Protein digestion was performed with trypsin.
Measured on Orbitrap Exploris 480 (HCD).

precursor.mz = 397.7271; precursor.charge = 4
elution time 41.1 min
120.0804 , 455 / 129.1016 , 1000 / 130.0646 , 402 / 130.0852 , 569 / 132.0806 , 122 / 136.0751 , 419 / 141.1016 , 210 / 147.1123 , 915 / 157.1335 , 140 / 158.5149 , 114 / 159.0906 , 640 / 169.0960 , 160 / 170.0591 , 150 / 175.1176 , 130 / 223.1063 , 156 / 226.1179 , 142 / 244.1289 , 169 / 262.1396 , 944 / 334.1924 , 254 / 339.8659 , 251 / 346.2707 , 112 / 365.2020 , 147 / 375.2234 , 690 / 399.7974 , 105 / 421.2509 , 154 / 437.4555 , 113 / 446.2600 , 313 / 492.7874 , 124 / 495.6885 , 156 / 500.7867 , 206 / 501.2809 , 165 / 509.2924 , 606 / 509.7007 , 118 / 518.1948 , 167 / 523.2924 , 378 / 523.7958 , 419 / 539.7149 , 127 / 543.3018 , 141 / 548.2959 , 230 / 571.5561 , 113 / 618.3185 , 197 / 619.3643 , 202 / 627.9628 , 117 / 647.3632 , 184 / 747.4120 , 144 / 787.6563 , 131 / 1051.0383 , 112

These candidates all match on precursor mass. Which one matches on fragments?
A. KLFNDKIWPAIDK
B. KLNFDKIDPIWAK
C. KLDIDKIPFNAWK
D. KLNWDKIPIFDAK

A, namely KLFNDKIWPAIDK. Counting the matched b and y ions gives 8 for A, 4 for B, 1 for C and 2 for D.

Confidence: confident
Explained peaks:
- 120.0804: immonium F
- 129.1016: y1-H2O
- 130.0852: y1-NH3
- 141.1016: int(PA-CO)
- 147.1123: y1
- 159.0906: immonium W
- 169.0960: int(PA)
- 244.1289: y2-H2O
- 262.1396: y2
- 365.2020: y6++
- 375.2234: y3
- 421.2509: b7-H2O++
- 446.2600: y4
- 523.2924: b8++
- 523.7958: b8++ iso1
- 543.3018: y9++
- 618.3185: b5